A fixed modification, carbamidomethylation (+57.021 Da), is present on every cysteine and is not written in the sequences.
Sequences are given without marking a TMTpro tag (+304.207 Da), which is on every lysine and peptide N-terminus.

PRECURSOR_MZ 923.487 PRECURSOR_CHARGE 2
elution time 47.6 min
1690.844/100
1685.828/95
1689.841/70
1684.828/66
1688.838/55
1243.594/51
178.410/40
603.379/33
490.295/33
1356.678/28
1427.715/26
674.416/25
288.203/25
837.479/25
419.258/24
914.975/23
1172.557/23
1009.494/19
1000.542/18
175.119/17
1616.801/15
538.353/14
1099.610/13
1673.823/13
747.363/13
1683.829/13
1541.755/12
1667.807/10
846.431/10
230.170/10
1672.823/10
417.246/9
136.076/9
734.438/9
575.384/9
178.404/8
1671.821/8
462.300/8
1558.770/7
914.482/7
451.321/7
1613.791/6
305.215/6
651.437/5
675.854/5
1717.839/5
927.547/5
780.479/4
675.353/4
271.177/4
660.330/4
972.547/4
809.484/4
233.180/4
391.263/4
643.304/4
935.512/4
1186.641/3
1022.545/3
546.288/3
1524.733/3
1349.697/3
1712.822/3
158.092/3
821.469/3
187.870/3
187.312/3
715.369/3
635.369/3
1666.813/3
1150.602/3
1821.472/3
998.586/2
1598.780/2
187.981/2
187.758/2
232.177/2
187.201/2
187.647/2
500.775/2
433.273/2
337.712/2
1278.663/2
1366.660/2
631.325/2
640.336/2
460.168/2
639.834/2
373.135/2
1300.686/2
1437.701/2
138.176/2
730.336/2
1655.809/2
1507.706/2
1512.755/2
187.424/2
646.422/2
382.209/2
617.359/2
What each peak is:
ion	m/z
y1 +R	175.119
y2 +L	288.203
y3 +E	417.246
y4 +E	546.288
y5 +N	660.330
y6 +S	747.363
y7 +V	846.431
y8 +Y	1009.494
y9 +Y	1172.557
y10 +A	1243.594
y11 +I	1356.678
y12 +A	1427.715
b1 +N	419.258
b2 +A	490.295
b3 +I	603.379
b4 +A	674.416
b5 +Y	837.479
b6 +Y	1000.542
b7 +V	1099.610
b8 +S	1186.641
b9 +N	1300.686
b11 +EE	1558.770
y1-NH3	158.092
y2-NH3	271.177
y5-NH3	643.304
y6-NH3	730.336
b11-NH3	1541.755
a1	391.263
a2	462.300
a3	575.384
a4	646.422
a5	809.484
a6	972.547
precursor-H2O^2	914.482
precursor-NH3^2	914.975
int(NEE)	373.135
int(SNEE)	460.168
Y immonium	136.076
intact tag	305.215
ID: NAIAYYVSNEELR
P(correct): 99%
Modifications: only the fixed ones; Elemental formula: C76[13C]7H129N19[15N]2O26; Intensity explained: 43%; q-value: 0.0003; Protein match: Elongation factor 1-gamma (EEF1G, P26641); Position in protein: 73-85; Protein's organism: Homo sapiens; Observed mass: 1844.959 Da; Specificity: one end was not made by the enzyme; Order not shown by the fragments: none

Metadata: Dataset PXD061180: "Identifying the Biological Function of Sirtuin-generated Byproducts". Sampled organism(s): Homo sapiens. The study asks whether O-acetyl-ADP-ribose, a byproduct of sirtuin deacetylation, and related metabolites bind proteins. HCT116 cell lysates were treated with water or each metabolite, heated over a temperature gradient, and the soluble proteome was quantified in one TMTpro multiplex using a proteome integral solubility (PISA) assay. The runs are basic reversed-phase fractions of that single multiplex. Sample conditions: strain: HCT116; material: cell lysate; extract: soluble fraction after 48-58 °C heat gradient; multiplexed treatments: water control, O-acetyl-ADP-ribose, ADP-ribose, nicotinamide, NAD, AMP (1 mM each). The protease used was trypsin. The peptide ions were fragmented by HCD; the mass spectrometer was Orbitrap Fusion Lumos.